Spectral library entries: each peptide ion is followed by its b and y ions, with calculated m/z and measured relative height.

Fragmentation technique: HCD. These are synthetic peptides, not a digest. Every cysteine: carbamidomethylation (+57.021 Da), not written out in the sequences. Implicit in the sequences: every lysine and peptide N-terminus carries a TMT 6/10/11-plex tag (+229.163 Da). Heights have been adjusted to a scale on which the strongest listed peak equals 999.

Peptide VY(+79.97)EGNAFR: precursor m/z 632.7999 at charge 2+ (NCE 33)
> 1090.4808	260 <b7>
> 943.4124	410 <b6>
> 936.3611	170 <y7>
> 872.3752	320 <b5>
> 758.3323	140 <b4>
> 701.3109	260 <b3>
> 693.3315	70 <y6>
> 572.2683	130 <b2>
> 564.2889	380 <y5>
> 507.2674	100 <y4>
> 393.2245	210 <y3>
> 329.2386	320 <b1>
> 322.1874	280 <y2>
> 175.1190	999 <y1>

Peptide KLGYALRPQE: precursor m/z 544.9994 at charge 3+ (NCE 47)
> 1046.5629	120 <y9>
> 991.6341	40 <b5>
> 933.4789	140 <y8>
> 920.5970	80 <b4>
> 876.4574	30 <y7>
> 757.5336	50 <b3>
> 713.3940	100 <y6>
> 700.5121	20 <b2>
> 642.3569	60 <y5>
> 587.4281	100 <b1>
> 552.8627	120 <b6++>
> 529.2729	70 <y4>
> 496.3207	809 <b5++>
> 460.8021	999 <b4++>
> 379.2704	769 <b3++>
> 373.1718	559 <y3>
> 350.7597	140 <b2++>
> 294.2177	290 <b1++>
> 276.1190	150 <y2>
> 148.0604	70 <y1>

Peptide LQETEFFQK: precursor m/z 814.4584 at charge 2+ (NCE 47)
> 1124.5825	10 <b7>
> 977.5141	60 <b6>
> 927.5137	20 <y5>
> 830.4457	240 <b5>
> 798.4711	50 <y4>
> 701.4031	190 <b4>
> 651.4027	100 <y3>
> 600.3555	370 <b3>
> 504.3343	180 <y2>
> 471.3128	509 <b2>
> 376.2757	430 <y1>
> 343.2543	999 <b1>

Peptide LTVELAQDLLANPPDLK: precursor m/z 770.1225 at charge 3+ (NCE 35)
> 1510.8678	40 <b12>
> 1396.8250	80 <b11>
> 1325.7878	80 <b10>
> 1212.7037	220 <b9>
> 1099.6196	629 <b8>
> 1096.6564	40 <y8>
> 984.5927	130 <b7>
> 983.5723	120 <y7>
> 912.5352	220 <y6>
> 856.5341	549 <b6>
> 798.4922	999 <y5>
> 785.4970	589 <b5>
> 701.4395	470 <y4>
> 672.4130	420 <b4>
> 604.3867	130 <y3>
> 543.3704	120 <b3>
> 489.3598	320 <y2>
> 444.3019	50 <b2>
> 399.7498	599 <y5++>
> 376.2757	180 <y1>
> 351.2234	160 <y4++>
> 343.2543	60 <b1>

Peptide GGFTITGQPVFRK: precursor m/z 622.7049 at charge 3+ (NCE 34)
> 1161.6942	133 <y8>
> 1060.6465	100 <y7>
> 991.5410	500 <b8>
> 875.5665	466 <y5>
> 863.4824	266 <b7>
> 806.4610	266 <b6>
> 790.4615	266 <y12++>
> 761.9508	133 <y11++>
> 745.9195	250 <b12++>
> 705.4133	916 <b5>
> 688.4166	416 <y10++>
> 679.4453	67 <y3>
> 637.8928	266 <y9++>
> 592.3292	999 <b4>
> 581.3507	383 <y8++>
> 532.3768	50 <y2>
> 530.8269	266 <y7++>
> 502.3161	83 <y6++>
> 491.2816	316 <b3>
> 438.2869	616 <y5++>
> 376.2757	866 <y1>
> 344.2131	333 <b2>
> 340.2263	67 <y3++>
> 287.1917	250 <b1>

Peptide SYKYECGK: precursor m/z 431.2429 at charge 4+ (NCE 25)
> 885.4338	20 <y5>
> 722.3704	270 <y4>
> 645.3337	30 <b6++>
> 621.8495	30 <y6++>
> 593.3278	999 <y3>
> 565.3184	569 <b5++>
> 500.7970	569 <b4++>
> 480.2656	60 <b2>
> 443.2205	10 <y5++>
> 433.2972	869 <y2>
> 419.2654	879 <b3++>
> 376.2757	240 <y1>
> 297.1676	270 <y3++>
> 217.1522	30 <y2++>

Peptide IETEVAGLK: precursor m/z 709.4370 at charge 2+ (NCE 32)
> 1075.6196	909 <y8>
> 1042.5981	420 <b8>
> 946.5771	649 <y7>
> 929.5141	490 <b7>
> 872.4927	629 <b6>
> 845.5294	330 <y6>
> 801.4556	659 <b5>
> 716.4868	609 <y5>
> 702.3871	999 <b4>
> 617.4184	949 <y4>
> 573.3445	270 <b3>
> 546.3813	749 <y3>
> 489.3598	230 <y2>
> 472.2969	809 <b2>
> 376.2757	889 <y1>
> 343.2543	819 <b1>

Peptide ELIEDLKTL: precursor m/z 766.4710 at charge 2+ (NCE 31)
> 1173.7292	559 <y8>
> 1060.6451	470 <y7>
> 947.5611	529 <y6>
> 942.5345	200 <b6>
> 829.4504	999 <b5>
> 818.5185	330 <y5>
> 714.4235	260 <b4>
> 703.4915	949 <y4>
> 700.9237	450 <b8++>
> 650.3998	769 <b7++>
> 590.4075	190 <y3>
> 585.3809	330 <b3>
> 472.2969	340 <b2>
> 359.2128	430 <b1>

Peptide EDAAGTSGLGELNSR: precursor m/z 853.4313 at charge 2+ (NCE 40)
> 1347.6499	60 <y14>
> 1232.6229	240 <y13>
> 1217.5847	60 <b11>
> 1161.5858	70 <y12>
> 1090.5487	80 <y11>
> 1088.5421	60 <b10>
> 1033.5272	30 <y10>
> 1031.5206	50 <b9>
> 932.4796	70 <y9>
> 918.4366	230 <b8>
> 861.4152	70 <b7>
> 845.4476	70 <y8>
> 788.4261	30 <y7>
> 774.3831	90 <b6>
> 675.3420	70 <y6>
> 674.3286	30 <y14++>
> 673.3354	190 <b5>
> 618.3206	30 <y5>
> 616.3140	240 <b4>
> 545.2769	320 <b3>
> 489.2780	300 <y4>
> 474.2397	999 <b2>
> 376.1939	80 <y3>
> 359.2128	290 <b1>
> 262.1510	140 <y2>
> 175.1190	330 <y1>

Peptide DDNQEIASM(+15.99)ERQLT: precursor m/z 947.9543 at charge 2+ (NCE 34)
> 1435.6846	34 <y12>
> 1102.5214	172 <b8>
> 1015.4894	344 <b7>
> 951.4564	34 <y8>
> 944.4523	482 <b6>
> 888.4252	138 <b13++>
> 880.4193	69 <y7>
> 831.8832	69 <b12++>
> 831.3682	792 <b5>
> 767.8539	34 <b11++>
> 702.3256	276 <b4>
> 646.3519	138 <y5>
> 574.2670	207 <b3>
> 517.3093	276 <y4>
> 460.2241	999 <b2>
> 345.1971	517 <b1>

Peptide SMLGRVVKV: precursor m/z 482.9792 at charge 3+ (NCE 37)
> 972.5862	120 <b7>
> 673.4810	440 <y4>
> 618.3483	230 <b4>
> 574.4125	639 <y3>
> 565.8677	130 <y8++>
> 561.3268	460 <b3>
> 500.3474	120 <y7++>
> 475.3441	999 <y2>
> 448.2427	509 <b2>
> 437.2625	100 <b6++>
> 387.7283	609 <b5++>
> 317.2022	160 <b1>
> 118.0863	80 <y1>